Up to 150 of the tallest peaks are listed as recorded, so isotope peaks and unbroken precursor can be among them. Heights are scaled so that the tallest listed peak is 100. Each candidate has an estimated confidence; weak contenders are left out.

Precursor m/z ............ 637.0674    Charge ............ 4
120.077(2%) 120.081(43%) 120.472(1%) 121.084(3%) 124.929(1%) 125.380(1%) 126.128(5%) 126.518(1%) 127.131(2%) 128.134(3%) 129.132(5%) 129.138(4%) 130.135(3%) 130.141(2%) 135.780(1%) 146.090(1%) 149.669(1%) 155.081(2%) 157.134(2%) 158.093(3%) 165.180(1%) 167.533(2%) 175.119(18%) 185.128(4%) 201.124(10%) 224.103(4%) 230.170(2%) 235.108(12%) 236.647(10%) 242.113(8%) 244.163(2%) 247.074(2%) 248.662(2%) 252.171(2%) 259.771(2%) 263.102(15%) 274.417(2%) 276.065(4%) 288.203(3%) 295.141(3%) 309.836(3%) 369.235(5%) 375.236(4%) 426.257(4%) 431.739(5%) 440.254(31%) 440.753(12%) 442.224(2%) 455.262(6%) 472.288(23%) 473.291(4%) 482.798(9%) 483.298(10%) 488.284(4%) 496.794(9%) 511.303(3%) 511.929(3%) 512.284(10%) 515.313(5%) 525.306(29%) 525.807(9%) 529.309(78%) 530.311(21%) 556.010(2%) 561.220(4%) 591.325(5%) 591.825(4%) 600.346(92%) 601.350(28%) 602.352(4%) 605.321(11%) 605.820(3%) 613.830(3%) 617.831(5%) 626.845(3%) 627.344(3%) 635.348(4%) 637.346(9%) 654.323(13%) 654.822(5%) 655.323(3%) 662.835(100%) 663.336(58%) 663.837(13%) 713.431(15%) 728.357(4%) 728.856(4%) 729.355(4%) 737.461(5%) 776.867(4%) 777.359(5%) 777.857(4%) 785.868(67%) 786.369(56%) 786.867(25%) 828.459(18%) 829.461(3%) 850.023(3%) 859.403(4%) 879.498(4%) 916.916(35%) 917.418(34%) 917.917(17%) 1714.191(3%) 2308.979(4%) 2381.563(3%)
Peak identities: y1 +R (175.119) | y2 +I (288.203) | y3 +S (375.236) | y4 +P (472.288) | y4++ (236.647) | y5 +G (529.309) | y6 +A (600.346) | y7 +I (713.431) | y8 +D (828.459) | b2 +(+229.16)-RE (515.313) | b5 +HIN (879.498) | b5++ (440.254) | b6++ +L (496.794) | b7++ +G (525.306) | b8++ +C(+57.02) (605.321) | b9++ +D (662.835) | b9+++ (442.224) | b10++ +M (728.357) | b11++ +D (785.868) | b12++ +F (859.403) | b13++ +D (916.916) | y1-NH3 (158.093) | y4-NH3 (455.262) | y5-H2O (511.303) | y5-NH3 (512.284) | b3-NH3 (635.348) | b5-NH3++ (431.739) | b6-NH3++ (488.284) | b9-NH3++ (654.323) | b11-H2O++ (776.867) | b11-NH3++ (777.359) | int(GP) (155.081) | int(IA-CO) (157.134) | int(IA) (185.128) | int(SI) (201.124) | int(GPS-H2O) (224.103) | int(DF-CO) (235.108) | int(GPS) (242.113) | int(DM) (247.074) | int(DF) (263.102) | int(C(+57.02)D) (276.065) | immonium F (120.081) | whole tag (230.170) | reporter (126.128) | reporter (127.131) | reporter (128.134) | reporter (129.132) | reporter (129.138) | reporter (130.135) | reporter (130.141) | immonium F 13C (121.084) | b5++ 13C (440.753) | y4 13C (473.291) | b7++ 13C (525.807) | y5 13C (530.311) | y6 13C (601.350) | y6 13C2 (602.352) | b8++ 13C (605.820) | b9-NH3++ 13C (654.822) | b9-NH3++ 13C2 (655.323) | b9++ 13C (663.336) | b9++ 13C2 (663.837) | b10++ 13C (728.856) | b10++ 13C2 (729.355) | b11-NH3++ 13C (777.857) | b11++ 13C (786.369) | b11++ 13C2 (786.867) | y8 13C (829.461) | b13++ 13C (917.418) | b13++ 13C2 (917.917)
Peptide call: (+229.16)-REHINLGC(+57.02)DMDFDIAGPSIR [near certain, 99%]
Modified residues: a TMT 6/10/11-plex tag on the N-terminus and carbamidomethylation on C8 | Mass error: -0.4 ppm | Matched intensity: 90% | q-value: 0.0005 | Species: Homo sapiens | Observed mass: 2544.240 Da

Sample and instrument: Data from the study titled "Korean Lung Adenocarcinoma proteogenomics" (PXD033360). Sample from Homo sapiens. The digestion used trypsin. Spectra were recorded on Q Exactive using HCD fragmentation.